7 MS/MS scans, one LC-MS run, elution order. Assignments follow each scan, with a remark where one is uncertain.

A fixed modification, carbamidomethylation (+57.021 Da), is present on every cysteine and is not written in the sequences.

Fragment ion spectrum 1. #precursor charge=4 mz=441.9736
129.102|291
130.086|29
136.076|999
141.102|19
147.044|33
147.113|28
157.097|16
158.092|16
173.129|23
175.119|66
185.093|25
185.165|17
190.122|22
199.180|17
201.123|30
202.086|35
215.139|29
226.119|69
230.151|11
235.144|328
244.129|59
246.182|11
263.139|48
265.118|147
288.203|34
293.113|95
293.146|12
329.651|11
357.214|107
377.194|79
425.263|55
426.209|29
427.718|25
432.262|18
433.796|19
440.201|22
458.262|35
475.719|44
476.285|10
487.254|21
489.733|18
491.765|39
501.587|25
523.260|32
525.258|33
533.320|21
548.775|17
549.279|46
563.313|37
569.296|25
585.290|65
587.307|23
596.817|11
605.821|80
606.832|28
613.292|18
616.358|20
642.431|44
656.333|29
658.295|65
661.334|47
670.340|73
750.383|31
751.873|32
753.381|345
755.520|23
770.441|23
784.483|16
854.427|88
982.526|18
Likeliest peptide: YVYELDKTPACHLR
Probability correct: 99%
Source protein: UMOD/GP2/OIT3-like D8C domain-containing protein (NEMVEDRAFT_v1g242253, A7S1S9)
Neutral mass: 1763.865 Da
Residues whose order the peaks leave open: Y1-V2
What each peak is: 136.076 = imm(Y); 158.092 = y1-NH3; 175.119 = y1; 230.151 = int(KT); 235.144 = a2; 244.129 = int(DK); 263.139 = b2; 265.118 = int(YE-CO); 288.203 = y2; 293.113 = int(YE); 293.146 = y4^2; 357.214 = int(LDK); 377.194 = y6^2; 425.263 = y3; 427.718 = y7^2; 458.262 = int(LDKT); 491.765 = y8^2; 501.587 = y12^3; 549.279 = y9^2; 585.290 = y4; 596.817 = y10-H2O^2; 605.821 = y10^2; 656.333 = y5; 661.334 = y11-H2O^2; 670.340 = y11^2; 751.873 = y12^2; 753.381 = y6; 854.427 = y7; 982.526 = y8

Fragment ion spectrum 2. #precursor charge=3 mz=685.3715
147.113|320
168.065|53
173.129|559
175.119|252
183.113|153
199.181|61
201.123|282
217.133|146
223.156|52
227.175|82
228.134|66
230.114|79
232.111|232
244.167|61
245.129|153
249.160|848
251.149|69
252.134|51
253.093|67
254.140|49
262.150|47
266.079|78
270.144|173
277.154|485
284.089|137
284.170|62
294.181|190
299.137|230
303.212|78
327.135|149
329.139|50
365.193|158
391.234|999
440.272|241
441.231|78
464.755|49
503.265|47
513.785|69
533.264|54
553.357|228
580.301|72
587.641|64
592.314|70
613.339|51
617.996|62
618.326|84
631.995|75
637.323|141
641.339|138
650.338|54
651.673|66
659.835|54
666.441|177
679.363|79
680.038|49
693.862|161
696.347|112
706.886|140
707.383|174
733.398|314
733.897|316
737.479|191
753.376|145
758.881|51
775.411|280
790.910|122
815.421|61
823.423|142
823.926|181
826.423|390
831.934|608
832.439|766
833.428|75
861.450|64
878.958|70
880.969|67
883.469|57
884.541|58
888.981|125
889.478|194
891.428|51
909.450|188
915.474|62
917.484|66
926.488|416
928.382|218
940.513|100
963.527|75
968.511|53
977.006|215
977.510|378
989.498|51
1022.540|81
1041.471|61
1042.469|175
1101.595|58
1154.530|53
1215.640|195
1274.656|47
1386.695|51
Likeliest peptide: YLLNHINVAQQRPDPFK selected as M+1
Probability correct: 99%
Source protein: Uncharacterized protein (NEMVEDRAFT_v1g238452, A7RI49)
Neutral mass: 2053.093 Da (M+1 peak)
Residues whose order the peaks leave open: Y1-L2, N7-D14
What each peak is: 147.113 = y1; 249.160 = a2; 277.154 = b2; 294.181 = y2; 365.193 = int(LNH); 391.234 = y3; 641.339 = b5; 650.338 = y11^2; 679.363 = parent-NH3^3; 706.886 = y12^2; 707.383 = y12^2 iso1; 775.411 = y13^2; 823.423 = b14-NH3^2; 823.926 = y14-NH3^2; 831.934 = b14^2; 832.439 = y14^2; 888.981 = y15^2; 889.478 = y15^2 iso1

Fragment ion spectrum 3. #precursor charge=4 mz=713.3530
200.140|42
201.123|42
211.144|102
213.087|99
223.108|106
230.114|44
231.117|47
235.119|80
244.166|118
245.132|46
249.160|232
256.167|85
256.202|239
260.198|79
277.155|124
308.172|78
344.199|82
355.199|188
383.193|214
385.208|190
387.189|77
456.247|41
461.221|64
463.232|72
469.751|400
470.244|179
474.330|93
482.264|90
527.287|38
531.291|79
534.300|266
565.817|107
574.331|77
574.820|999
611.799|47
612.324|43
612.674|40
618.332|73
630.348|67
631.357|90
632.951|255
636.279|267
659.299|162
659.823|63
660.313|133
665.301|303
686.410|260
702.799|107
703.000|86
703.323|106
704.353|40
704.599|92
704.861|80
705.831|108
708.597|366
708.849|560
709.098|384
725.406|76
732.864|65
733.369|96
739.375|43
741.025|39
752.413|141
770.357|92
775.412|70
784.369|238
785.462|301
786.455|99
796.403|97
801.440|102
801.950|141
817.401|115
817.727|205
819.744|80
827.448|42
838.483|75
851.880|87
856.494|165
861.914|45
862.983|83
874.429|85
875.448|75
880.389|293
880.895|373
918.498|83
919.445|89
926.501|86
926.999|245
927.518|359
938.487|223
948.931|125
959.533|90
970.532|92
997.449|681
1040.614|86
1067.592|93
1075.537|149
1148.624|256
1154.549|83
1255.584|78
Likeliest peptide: QTGLVMLLPHGYEGMGPEHSSARPER selected as M+1
Probability correct: 90%
Source protein: 2-oxoglutarate dehydrogenase complex component E1 (NEMVEDRAFT_v1g189628, A7SGK7)
Neutral mass: 2849.383 Da (M+1 peak)
Residues whose order the peaks leave open: Q1-T2, G3-L4, M6-L7, G14-M15, G16-E18, H19-R26
What each peak is: 213.087 = b2-NH3; 230.114 = b2; 344.199 = int(LVM); 383.193 = b4-NH3; 470.244 = y8^2; 482.264 = b5-NH3; 611.799 = y11^2; 612.324 = b6-H2O; 632.951 = y17^3; 665.301 = y18^3; 703.000 = y19^3; 705.831 = y13^2; 708.597 = parent-H2O^4; 708.849 = parent-NH3^4; 709.098 = parent-NH3^4 iso1; 725.406 = b7-H2O; 770.357 = y14^2; 784.369 = y21^3; 817.401 = y22^3; 838.483 = b8-H2O; 851.880 = y15^2; 856.494 = b8; 880.389 = y16^2; 880.895 = y16^2 iso1; 948.931 = y17^2; 997.449 = y18^2

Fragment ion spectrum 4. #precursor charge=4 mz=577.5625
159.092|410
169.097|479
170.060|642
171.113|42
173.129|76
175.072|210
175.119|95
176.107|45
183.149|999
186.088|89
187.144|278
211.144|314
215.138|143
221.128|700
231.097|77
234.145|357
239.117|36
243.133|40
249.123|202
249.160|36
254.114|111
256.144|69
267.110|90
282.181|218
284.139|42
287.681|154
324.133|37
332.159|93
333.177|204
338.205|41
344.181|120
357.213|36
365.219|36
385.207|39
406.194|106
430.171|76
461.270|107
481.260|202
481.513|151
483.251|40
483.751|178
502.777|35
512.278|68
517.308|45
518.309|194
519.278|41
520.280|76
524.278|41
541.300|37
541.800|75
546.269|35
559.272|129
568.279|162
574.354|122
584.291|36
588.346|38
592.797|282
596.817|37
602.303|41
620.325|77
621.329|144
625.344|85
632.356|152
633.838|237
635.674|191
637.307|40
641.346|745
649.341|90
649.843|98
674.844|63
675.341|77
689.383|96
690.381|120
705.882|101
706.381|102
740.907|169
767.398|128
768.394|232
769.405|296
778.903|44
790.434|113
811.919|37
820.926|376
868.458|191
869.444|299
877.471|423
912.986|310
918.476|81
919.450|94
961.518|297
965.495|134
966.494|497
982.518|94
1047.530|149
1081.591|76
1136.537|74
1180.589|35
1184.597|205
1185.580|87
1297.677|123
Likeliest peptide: SSPLPALTEIIHEQTDIKGEK selected as M+1
Probability correct: 99%
Source protein: Isoleucine--tRNA ligase, cytoplasmic (NEMVEDRAFT_v1g168885, A7SCA3)
Neutral mass: 2306.221 Da (M+1 peak)
Residues whose order the peaks leave open: P3-L4, T8-E9, G19-K21
What each peak is: 175.072 = b2; 254.114 = b3-H2O; 282.181 = int(LPA); 287.681 = y5^2; 333.177 = y3; 344.181 = int(LTE); 357.213 = a4; 385.207 = b4; 461.270 = y4; 524.278 = y9^2; 574.354 = y5; 584.291 = y10-NH3^2; 592.797 = y10^2; 641.346 = y17^3; 649.341 = y11^2; 649.843 = y11^2 iso1; 689.383 = y6; 690.381 = y6 iso1; 705.882 = y12^2; 706.381 = y12^2 iso1; 790.434 = y7; 811.919 = y14-H2O^2; 820.926 = y14^2; 868.458 = y15-H2O^2; 877.471 = y15^2; 912.986 = y16^2; 918.476 = y8; 961.518 = y17^2; 1047.530 = y9; 1184.597 = y10; 1297.677 = y11

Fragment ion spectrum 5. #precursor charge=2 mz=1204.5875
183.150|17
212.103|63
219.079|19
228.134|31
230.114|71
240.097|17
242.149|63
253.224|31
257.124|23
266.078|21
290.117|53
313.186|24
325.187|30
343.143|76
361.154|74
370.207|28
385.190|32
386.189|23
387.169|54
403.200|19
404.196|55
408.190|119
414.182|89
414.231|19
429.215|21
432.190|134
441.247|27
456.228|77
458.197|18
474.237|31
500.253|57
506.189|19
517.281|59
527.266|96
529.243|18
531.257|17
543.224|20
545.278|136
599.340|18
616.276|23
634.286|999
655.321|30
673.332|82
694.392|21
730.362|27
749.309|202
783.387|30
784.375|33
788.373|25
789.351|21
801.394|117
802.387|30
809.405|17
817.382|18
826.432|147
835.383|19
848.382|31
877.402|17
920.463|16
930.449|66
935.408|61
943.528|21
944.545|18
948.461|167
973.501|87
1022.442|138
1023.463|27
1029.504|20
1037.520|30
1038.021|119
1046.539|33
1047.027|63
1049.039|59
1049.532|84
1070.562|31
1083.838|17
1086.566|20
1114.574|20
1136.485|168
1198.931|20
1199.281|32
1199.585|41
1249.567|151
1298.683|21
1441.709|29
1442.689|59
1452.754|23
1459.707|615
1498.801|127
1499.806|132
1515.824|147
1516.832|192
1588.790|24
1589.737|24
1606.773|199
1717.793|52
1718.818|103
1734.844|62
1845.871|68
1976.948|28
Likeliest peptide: AASMALQQFPILNSSVDPECTK selected as M+1
Probability correct: 99%
Source protein: Dihydrolipoamide acetyltransferase component of pyruvate dehydrogenase complex (NEMVEDRAFT_v1g90374, A7RQN7)
Neutral mass: 2407.160 Da (M+1 peak)
Residues whose order the peaks leave open: A1-S3, P10-I11, P18-E19, C20-K22
What each peak is: 212.103 = b3-H2O; 219.079 = int(SM); 228.134 = int(LN); 230.114 = b3; 242.149 = int(LQ); 257.124 = int(QQ); 290.117 = int(ASM); 313.186 = int(ALQ); 343.143 = b4-H2O; 361.154 = b4; 370.207 = int(LQQ); 403.200 = int(SMAL); 404.196 = a5; 408.190 = y3; 414.182 = b5-H2O; 432.190 = b5; 441.247 = int(ALQQ); 517.281 = a6; 527.266 = b6-H2O; 545.278 = b6; 616.276 = y5-H2O; 634.286 = y5; 655.321 = b7-H2O; 673.332 = b7; 730.362 = y13^2; 749.309 = y6; 783.387 = b8-H2O; 784.375 = b8-NH3; 801.394 = b8; 848.382 = y7; 920.463 = a9; 930.449 = b9-H2O; 935.408 = y8; 948.461 = b9; 1022.442 = y9; 1136.485 = y10; 1249.567 = y11; 1441.709 = y13-H2O; 1442.689 = y13-NH3; 1459.707 = y13; 1589.737 = y14-NH3; 1606.773 = y14; 1717.793 = y15-NH3; 1734.844 = y15; 1845.871 = y16-NH3

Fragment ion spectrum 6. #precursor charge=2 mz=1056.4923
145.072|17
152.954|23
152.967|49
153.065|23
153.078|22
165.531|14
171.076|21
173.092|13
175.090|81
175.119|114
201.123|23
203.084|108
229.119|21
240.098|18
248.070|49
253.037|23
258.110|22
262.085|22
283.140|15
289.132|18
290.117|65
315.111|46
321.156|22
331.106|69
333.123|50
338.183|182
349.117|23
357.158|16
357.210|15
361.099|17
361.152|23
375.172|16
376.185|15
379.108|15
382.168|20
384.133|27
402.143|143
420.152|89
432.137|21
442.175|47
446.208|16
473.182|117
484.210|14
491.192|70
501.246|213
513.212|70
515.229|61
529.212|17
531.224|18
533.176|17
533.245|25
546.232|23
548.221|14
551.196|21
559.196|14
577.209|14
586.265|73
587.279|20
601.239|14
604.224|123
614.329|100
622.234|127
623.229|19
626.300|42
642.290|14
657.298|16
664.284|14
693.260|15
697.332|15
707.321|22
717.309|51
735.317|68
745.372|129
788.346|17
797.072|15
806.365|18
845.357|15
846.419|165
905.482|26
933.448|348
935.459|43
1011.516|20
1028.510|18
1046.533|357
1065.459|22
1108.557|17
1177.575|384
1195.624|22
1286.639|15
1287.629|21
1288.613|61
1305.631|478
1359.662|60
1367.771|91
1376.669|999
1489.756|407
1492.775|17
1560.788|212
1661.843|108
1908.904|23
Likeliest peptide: AMSCTAIAQMLSTMLYYR selected as M+1
Probability correct: 99%
Source protein: Proteasome subunit beta (NEMVEDRAFT_v1g191787, A7SNR2)
Neutral mass: 2110.970 Da (M+1 peak)
Residues whose order the peaks leave open: A1-M2
What each peak is: 173.092 = int(TA); 175.090 = a2; 175.119 = y1; 201.123 = int(LS); 203.084 = b2; 248.070 = int(SC); 262.085 = int(CT); 290.117 = b3; 315.111 = int(CTA-H2O); 321.156 = y2-NH3; 331.106 = int(SCT-H2O); 333.123 = int(CTA); 338.183 = y2; 349.117 = int(SCT); 361.099 = int(MSC-H2O); 379.108 = int(MSC); 420.152 = int(SCTA); 432.137 = b4-H2O; 446.208 = int(CTAI); 501.246 = y3; 551.196 = b5; 604.224 = b6-H2O; 614.329 = y4; 622.234 = b6; 707.321 = a7; 717.309 = b7-H2O; 735.317 = b7; 745.372 = y5; 788.346 = b8-H2O; 846.419 = y6; 933.448 = y7; 1046.533 = y8; 1065.459 = b10; 1177.575 = y9; 1287.629 = y10-H2O; 1288.613 = y10-NH3; 1305.631 = y10; 1376.669 = y11; 1489.756 = y12; 1560.788 = y13; 1661.843 = y14; 1908.904 = y16

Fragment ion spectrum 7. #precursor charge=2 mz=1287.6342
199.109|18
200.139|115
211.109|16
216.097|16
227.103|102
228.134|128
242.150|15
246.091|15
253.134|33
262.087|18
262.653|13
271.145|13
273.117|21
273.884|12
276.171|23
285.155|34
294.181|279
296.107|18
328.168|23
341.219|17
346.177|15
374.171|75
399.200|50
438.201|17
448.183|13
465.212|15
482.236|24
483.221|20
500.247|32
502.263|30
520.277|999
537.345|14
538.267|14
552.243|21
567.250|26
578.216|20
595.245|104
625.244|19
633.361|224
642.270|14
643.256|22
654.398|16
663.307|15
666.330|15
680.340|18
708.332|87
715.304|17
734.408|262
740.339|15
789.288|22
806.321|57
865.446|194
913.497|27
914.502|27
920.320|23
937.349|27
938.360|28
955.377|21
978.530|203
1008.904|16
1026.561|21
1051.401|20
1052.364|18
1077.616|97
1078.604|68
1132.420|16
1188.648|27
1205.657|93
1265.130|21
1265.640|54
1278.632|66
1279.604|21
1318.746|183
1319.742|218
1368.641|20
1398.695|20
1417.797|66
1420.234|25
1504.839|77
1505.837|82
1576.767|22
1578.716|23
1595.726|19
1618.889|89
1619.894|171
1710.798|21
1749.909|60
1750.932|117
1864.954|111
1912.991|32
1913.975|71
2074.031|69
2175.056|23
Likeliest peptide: NLGNTCYMN[+0.9840]SVLQVLMTLPEFK selected as M+1
Probability correct: 65%
Alternative assignments: NLGNTCYMNSVLQVLMTLPEFK selected as M+2, probability 25%
The 1 Da shift has two readings: isotope or deamidation.
Source protein: Ubiquitin carboxyl-terminal hydrolase (NEMVEDRAFT_v1g78936, A7REZ3)
Neutral mass: 2573.254 Da (M+1 peak)
What each peak is under the best match: 199.109 = int(PE-CO); 200.139 = a2; 211.109 = b2-NH3; 216.097 = int(NT); 227.103 = int(PE); 228.134 = b2; 242.150 = int(LQ); 262.087 = int(TC); 273.117 = int(GNT); 276.171 = y2-H2O; 285.155 = b3; 294.181 = y2; 328.168 = int(LMT-H2O); 341.219 = int(VLQ); 346.177 = int(LMT); 374.171 = int(PEF); 399.200 = b4; 482.236 = b5-H2O; 483.221 = b5-NH3; 500.247 = b5; 502.263 = y4-H2O; 520.277 = y4; 633.361 = y5; 642.270 = b6-H2O; 643.256 = b6-NH3; 734.408 = y6; 806.321 = b7-NH3; 865.446 = y7; 937.349 = b8-NH3; 938.360 = b8-NH3 iso1; 978.530 = y8; 1051.401 = b9-H2O; 1052.364 = b9-NH3; 1077.616 = y9; 1188.648 = y10-NH3; 1205.657 = y10; 1278.632 = parent-NH3^2; 1318.746 = y11; 1319.742 = y11 iso1; 1417.797 = y12; 1504.839 = y13; 1505.837 = y13 iso1; 1578.716 = b14-NH3; 1595.726 = b14; 1619.894 = y14; 1750.932 = y15; 1913.975 = y16; 2074.031 = y17; 2175.056 = y18

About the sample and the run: Origin (species): Nematostella vectensis. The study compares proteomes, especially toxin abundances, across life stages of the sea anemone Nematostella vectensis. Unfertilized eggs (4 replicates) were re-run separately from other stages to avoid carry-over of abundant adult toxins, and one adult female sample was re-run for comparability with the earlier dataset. The proteins underwent trypsin digestion. Fragment spectra were generated by HCD and measured on Q Exactive.